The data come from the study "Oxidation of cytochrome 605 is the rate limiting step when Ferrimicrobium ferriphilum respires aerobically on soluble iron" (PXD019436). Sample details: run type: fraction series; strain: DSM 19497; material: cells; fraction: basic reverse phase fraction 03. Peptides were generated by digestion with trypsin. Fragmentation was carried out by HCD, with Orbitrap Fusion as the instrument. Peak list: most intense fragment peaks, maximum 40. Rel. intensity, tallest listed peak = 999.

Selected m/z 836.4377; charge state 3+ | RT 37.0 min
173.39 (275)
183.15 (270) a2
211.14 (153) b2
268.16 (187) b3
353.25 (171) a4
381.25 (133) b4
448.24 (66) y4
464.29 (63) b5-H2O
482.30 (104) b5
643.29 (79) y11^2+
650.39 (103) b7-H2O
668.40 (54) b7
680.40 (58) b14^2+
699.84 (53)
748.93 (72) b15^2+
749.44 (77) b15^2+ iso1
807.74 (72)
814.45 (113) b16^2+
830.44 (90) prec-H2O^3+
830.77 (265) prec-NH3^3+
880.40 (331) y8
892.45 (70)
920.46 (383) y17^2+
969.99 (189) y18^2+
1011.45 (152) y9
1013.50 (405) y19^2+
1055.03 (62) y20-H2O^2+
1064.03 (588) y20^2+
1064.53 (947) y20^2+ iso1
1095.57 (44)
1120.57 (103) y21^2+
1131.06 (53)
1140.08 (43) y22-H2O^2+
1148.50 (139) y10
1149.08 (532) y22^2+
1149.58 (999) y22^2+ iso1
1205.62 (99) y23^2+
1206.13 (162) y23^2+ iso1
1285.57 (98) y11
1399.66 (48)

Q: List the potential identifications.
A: {"PLGLTSVGSVVVIHHMPGYDEATK": "very high"}